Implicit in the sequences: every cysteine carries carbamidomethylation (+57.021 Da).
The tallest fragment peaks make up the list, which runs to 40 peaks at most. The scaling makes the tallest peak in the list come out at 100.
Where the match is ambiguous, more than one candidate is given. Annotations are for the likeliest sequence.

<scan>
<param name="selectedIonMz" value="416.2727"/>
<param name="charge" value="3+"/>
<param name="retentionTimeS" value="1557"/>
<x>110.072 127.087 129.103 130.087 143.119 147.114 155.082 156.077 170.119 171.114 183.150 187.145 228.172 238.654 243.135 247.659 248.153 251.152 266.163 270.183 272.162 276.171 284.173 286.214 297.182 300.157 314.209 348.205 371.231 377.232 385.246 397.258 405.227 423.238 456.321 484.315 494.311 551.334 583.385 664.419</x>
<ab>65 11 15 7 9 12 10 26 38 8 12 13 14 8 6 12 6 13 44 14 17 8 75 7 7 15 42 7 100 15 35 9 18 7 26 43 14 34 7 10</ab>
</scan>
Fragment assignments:
m/z 147.114: y1+
m/z 284.173: y2+
m/z 397.258: y3+
m/z 494.311: y4+
m/z 247.659: y4++
m/z 551.334: y5+
m/z 276.171: y5++
m/z 664.419: y6+
m/z 314.209: b2+
m/z 371.231: b3+
m/z 484.315: b4+
m/z 583.385: b5+
m/z 129.103: y1-H2O+
m/z 130.087: y1-NH3+
m/z 266.163: y2-H2O+
m/z 297.182: b2-NH3+
m/z 286.214: a2+
m/z 456.321: a4+
m/z 127.087: int. GP-CO
m/z 143.119: int. GL-CO
m/z 155.082: int. GP
m/z 171.114: int. GL
m/z 251.152: int. IH
m/z 270.183: int. GLV
m/z 272.162: int. K(hib)G
m/z 348.205: int. PIH
m/z 385.246: int. K(hib)GL
m/z 405.227: int. GPIH
m/z 110.072: Imm-H
Ranked matches:
- VK(hib)GLVLGPIHK [leaning, 70%]
Observed mass: 1245.796 Da

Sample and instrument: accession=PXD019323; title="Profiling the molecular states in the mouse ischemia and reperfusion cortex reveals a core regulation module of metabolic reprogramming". Organism(s): Mus musculus. Protease for the digest: trypsin. MS2 spectra: HCD, acquired on Q Exactive Plus.